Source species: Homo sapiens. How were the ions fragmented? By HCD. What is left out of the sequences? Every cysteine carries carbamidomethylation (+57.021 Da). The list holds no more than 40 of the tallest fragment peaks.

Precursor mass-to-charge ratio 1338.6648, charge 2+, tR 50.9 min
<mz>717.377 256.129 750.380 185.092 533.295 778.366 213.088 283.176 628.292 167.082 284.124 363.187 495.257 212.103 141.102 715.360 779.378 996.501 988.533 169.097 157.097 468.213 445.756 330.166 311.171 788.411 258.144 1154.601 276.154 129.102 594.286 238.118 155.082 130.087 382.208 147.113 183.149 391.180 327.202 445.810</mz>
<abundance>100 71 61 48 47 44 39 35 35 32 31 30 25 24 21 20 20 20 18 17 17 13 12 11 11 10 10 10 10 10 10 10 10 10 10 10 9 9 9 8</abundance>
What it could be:
1. [Carbamyl]-PDPSPGGVPLEASLCPASLAPSGISEK	0.90
Modified residues: carbamylation on the N-terminus
Formula: C115H186N30O41S
Theoretical neutral mass: 2675.3112 Da
Bond coverage: 8 of 26
From protein: Interleukin-4 receptor subunit alpha (IL4R, P24394)
Protein positions: 762-788
Observed mass: 2675.315 Da
Order not shown by the fragments: P1-S13, L14-A17, S18-L19, P21-S22, G23-I24
Fragment annotation:
147.113: y1
276.154: y2
363.187: y3
533.295: y5
717.377: y7
788.411: y8
988.533: y10
715.360: y14(2+)
129.102: y1-H2O
130.087: y1-NH3
258.144: y2-H2O
750.380: y15-NH3(2+)
212.103: int. PGG
238.118: int. PAS-H2O
256.129: int. PAS
311.171: int. PGGV
330.166: int. ISE
495.257: int. PSPGGV